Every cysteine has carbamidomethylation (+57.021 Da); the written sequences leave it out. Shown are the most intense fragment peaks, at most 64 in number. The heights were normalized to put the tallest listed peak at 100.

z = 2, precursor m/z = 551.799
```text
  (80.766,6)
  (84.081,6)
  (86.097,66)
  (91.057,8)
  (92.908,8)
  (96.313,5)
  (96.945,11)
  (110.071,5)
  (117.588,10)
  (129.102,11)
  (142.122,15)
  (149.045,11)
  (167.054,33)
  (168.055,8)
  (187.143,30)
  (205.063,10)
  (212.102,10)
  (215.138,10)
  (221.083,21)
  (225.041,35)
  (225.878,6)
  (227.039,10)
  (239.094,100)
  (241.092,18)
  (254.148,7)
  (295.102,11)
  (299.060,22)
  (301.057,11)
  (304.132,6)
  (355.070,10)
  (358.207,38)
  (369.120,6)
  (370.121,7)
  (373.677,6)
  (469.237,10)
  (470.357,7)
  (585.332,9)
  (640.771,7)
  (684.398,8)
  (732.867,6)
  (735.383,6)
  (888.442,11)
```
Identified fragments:
m/z 84.08: K-NH3 immonium
m/z 86.10: L/I immonium
m/z 129.10: y1-H2O
m/z 187.14: a2
m/z 215.14: b2
m/z 254.15: b3-H2O
m/z 304.13: internal-GM[Oxidation]V
m/z 358.21: y3
m/z 469.24: y4-NH3
m/z 585.33: y5
m/z 684.40: y6
Top candidate: ITGM[Oxidation]VVQPNK
Estimated confidence: 0.90
Elemental formula: C47H83N13O15S
Calculated mass: 1101.5852 Da
Cleavages seen: 4 of 9
From protein: 2-isopropylmalate synthase (leuA, A0A0K2G8K3)
Measured neutral mass: 1101.583 Da

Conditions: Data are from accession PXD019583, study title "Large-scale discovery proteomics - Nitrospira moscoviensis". Sample organism: Nitrospira moscoviensis. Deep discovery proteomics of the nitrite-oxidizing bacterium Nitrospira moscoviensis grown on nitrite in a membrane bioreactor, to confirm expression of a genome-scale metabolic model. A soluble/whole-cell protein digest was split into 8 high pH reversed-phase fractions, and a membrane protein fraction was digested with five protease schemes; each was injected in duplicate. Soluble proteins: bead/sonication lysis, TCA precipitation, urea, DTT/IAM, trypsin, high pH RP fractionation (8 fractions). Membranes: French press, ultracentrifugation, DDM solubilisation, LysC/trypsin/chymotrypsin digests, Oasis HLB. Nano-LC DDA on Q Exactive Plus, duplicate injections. The sample: run type: fraction series; strain: M-1; genome: NZ_CP011801.1; material: cells; medium: NOB mineral salts medium with nitrite; setting: membrane bioreactor, steady state; extract: soluble protein fraction, high pH reversed-phase fractionated; fraction: high pH fraction 5. Digestion of the proteins employed trypsin.